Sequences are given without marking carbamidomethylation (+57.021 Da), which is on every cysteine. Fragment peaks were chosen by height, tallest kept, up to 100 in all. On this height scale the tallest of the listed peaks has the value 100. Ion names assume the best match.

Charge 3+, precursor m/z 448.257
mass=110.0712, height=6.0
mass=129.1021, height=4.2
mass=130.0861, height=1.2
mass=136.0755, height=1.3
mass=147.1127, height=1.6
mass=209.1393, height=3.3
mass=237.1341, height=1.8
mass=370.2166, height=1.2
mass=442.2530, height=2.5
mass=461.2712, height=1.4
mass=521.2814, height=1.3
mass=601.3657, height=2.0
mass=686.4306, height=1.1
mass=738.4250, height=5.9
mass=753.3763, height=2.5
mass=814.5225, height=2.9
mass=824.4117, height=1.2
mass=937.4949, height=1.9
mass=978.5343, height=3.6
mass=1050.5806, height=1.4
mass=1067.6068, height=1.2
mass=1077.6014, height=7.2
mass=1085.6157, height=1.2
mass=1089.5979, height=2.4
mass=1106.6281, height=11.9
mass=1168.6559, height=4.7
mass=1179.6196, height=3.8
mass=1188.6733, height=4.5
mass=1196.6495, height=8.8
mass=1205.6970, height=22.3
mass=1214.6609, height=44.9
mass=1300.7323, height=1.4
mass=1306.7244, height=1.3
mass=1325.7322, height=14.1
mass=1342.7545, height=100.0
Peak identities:
- 147.1127: y1+ +K
- 814.5225: y6+
- 1106.6281: y8+ +YE
- 1205.6970: y9+ +V
- 237.1341: b2+ +HV
- 1067.6068: b8+
- 1196.6495: b9+ +E
- 129.1021: y1-H2O+
- 130.0861: y1-NH3+
- 1089.5979: y8-NH3+
- 1188.6733: y9-NH3+
- 824.4117: b6-NH3+
- 937.4949: b7-NH3+
- 1050.5806: b8-NH3+
- 1179.6196: b9-NH3+
- 209.1393: a2+
- 1168.6559: a9+
- 442.2530: precursor-H2O+++
- 1342.7545: precursor+
- 110.0712: imm H
- 136.0755: imm Y
Leading candidate: HVYERRLIEK
Probability: 99%
Modifications: none
Molecular formula: C60H99N19O16
Calculated monoisotopic mass: 1341.7517 Da
Intensity explained: 68%
Cleavages seen: 5 of 9
Source protein: Pre-mRNA-processing factor 19 (PRPF19, Q9UMS4)
Residues: 23-32
Organism: Homo sapiens
Measured neutral mass: 1341.749 Da
Order not shown by the fragments: Y3-E4, R5-I8

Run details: Taxon: Homo sapiens. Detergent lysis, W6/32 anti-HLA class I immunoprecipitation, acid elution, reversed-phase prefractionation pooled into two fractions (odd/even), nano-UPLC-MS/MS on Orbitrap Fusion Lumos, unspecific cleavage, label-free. Sample conditions: strain: Jurkat; material: cells; health: T-cell acute lymphoblastic leukemia; treatment: lysis with Triton X-100; dose: 0.113% (w/v); detergent concentration: high relative to critical micelle concentration; extract: HLA class I immunoprecipitation (W6/32); fraction: pooled odd fractions. No protease step here; the peptides were measured undigested. Measurements were performed with Orbitrap Fusion Lumos as the instrument.